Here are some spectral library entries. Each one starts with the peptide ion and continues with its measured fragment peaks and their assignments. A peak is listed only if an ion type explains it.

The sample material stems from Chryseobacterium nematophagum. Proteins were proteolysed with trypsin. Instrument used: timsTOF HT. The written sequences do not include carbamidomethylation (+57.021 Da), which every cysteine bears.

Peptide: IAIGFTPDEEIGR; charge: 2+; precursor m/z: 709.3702
355.234 | 5.8 = b4
389.220 | 8.4 = int AIGF
523.251 | 4.9 = y9-H2O 2+
585.339 | 19.1 = b6-H2O
603.316 | 8.6 = y5
603.352 | 8.6 = b6
608.794 | 4.1 = y11-NH3 2+
643.824 | 4.8 = y12-H2O 2+
815.391 | 100.0 = y7
916.439 | 31.1 = y8
1063.496 | 24.3 = y9
1120.525 | 70.4 = y10
1215.617 | 9.4 = y11-H2O
1233.617 | 75.4 = y11
Assignment confidence: very strong, 99%

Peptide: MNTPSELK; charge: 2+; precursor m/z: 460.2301
260.197 | 4.8 = y2
314.137 | 6.0 = int PSE
328.686 | 4.1 = y6-H2O 2+
329.174 | 4.1 = y6-NH3 2+
347.138 | 8.6 = b3
389.237 | 4.8 = y3
451.725 | 10.5 = prec-NH3 2+
476.278 | 12.9 = y4
573.323 | 100.0 = y5
643.240 | 5.6 = b6-NH3
656.363 | 6.1 = y6-H2O
657.356 | 4.1 = y6-NH3
674.374 | 71.2 = y6
755.336 | 4.1 = b7-H2O
770.402 | 11.1 = y7-H2O
771.389 | 10.5 = y7-NH3
788.418 | 39.5 = y7
Assignment confidence: very strong, 99%